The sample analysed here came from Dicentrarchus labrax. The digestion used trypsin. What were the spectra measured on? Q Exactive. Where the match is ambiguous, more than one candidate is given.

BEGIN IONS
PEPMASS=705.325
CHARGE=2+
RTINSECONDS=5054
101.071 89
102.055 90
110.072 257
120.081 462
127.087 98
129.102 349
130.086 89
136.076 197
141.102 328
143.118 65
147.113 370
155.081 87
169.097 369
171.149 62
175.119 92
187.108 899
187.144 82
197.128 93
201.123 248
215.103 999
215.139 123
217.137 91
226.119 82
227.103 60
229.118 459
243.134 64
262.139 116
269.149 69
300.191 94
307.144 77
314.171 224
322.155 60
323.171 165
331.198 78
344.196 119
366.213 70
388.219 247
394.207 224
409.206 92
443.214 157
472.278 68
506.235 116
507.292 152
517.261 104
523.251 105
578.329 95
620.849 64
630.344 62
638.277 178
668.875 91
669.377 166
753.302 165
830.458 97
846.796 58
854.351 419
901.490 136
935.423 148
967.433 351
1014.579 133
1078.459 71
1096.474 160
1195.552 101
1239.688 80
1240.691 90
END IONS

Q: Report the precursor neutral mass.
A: 1408.635 Da, obtained as 2 × (m/z − 1.00728).

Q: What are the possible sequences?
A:
1) DVVELTDDNFDK | 99%

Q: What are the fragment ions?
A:
  102.055 Imm-E
  120.081 Imm-F
  129.102 y1-H2O+
  130.086 y1-NH3+
  147.113 y1+
  187.108 a2+
  187.144 int(LT-CO)
  197.128 int(LT-H2O)
  201.123 int(VE-CO)
  215.103 b2+
  215.139 int(LT)
  229.118 int(VE)
  243.134 int(EL)
  262.139 y2+
  314.171 b3+
  409.206 y3+
  443.214 b4+
  523.251 y4+
  638.277 y5+
  753.302 y6+
  854.351 y7+
  967.433 y8+
  1078.459 y9-H2O+
  1096.474 y9+
  1195.552 y10+

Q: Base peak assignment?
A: That peak, m/z 215.103, is b2+: the first 2 residues (DV), charge 1+.

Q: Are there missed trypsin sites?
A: Zero missed sites.

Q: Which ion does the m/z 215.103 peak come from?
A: You are looking at b2+ at m/z 215.103, which corresponds to the first 2 residues (DV), charge 1+.

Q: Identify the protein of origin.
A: Protein disulfide-isomerase A6 (pdia6, A0A8P4GEN7), residues 170 to 181.